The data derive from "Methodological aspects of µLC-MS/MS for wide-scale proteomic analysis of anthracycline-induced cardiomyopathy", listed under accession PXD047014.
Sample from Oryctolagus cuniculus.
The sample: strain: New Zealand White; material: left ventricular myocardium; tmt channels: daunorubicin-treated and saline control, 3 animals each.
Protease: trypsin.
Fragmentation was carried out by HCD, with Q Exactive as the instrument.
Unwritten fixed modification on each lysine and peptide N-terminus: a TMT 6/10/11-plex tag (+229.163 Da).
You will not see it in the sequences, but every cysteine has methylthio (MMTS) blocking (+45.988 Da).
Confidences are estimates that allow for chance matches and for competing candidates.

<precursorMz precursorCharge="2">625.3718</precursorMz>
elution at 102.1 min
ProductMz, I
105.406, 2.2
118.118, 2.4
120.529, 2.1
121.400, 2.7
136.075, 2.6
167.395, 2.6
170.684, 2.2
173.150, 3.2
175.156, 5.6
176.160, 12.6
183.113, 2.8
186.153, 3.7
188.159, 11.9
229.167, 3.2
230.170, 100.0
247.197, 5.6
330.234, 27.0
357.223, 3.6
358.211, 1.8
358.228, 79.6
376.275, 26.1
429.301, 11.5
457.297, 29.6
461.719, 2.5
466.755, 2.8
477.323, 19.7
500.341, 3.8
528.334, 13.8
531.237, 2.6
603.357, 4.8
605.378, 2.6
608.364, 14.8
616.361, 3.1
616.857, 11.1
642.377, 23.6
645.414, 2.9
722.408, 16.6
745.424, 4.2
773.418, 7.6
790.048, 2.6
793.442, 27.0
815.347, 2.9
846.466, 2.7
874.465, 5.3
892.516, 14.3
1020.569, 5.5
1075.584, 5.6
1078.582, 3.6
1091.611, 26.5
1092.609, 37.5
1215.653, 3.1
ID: QVANMTK
Assignment confidence: 99%
Also possible: none close
Modified residues: only the fixed ones
Precursor mass error: +2.0 ppm
Cleavages seen: 6 of 6
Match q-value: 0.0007
Peak labels: cleaved tag 230.170; b1+ 358.228; b2+ 457.297; a1+ 330.234; y5+ 793.442; y1+ 376.275; b4+ 642.377; y2+ 477.323; y4+ 722.408; y3+ 608.364; y6+ 892.516; b3+ 528.334; a2+ 429.301; precursor-NH3++ 616.857; b5+ 773.418; b6+ 874.465; a5+ 745.424; a3+ 500.341; precursor-H2O++ 616.361; a6+ 846.466